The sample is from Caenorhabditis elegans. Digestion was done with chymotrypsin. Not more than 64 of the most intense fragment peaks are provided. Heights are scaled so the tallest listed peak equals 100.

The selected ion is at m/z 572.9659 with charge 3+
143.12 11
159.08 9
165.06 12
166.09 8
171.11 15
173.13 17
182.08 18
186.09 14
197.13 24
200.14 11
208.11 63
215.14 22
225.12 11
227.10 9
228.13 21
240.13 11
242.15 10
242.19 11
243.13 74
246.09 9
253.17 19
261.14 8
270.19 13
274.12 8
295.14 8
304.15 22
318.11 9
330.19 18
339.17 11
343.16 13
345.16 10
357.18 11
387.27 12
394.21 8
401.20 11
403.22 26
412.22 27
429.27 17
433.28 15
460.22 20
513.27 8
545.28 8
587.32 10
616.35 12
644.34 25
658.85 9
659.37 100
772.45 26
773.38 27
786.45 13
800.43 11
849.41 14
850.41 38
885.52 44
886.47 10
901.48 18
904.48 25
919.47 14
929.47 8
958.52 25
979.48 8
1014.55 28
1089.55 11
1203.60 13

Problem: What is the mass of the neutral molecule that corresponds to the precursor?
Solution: Using (m/z − 1.00728) × 3, the mass is 1715.876 Da.

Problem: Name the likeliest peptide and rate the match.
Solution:
1. ASIEINMADIPEGKTK - 99%

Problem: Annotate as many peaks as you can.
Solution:
- b2, 159.08
- MAD internal, 318.11
- y6 2+, 330.19
- EIN-H2O internal, 339.17
- EIN internal, 357.18
- b4, 401.20
- PEGK internal, 412.22
- y4, 433.28
- PEGKT internal, 513.27
- y12 2+, 658.85
- y6, 659.37
- y7, 772.45
- y9, 958.52
- y10, 1089.55
- y11, 1203.60

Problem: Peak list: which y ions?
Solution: y4, y6, y7, y9, y10, y11 and y12.

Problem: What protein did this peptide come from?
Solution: Cytochrome b-c1 complex subunit Rieske, mitochondrial (isp-1, O44512), residues 151 to 166.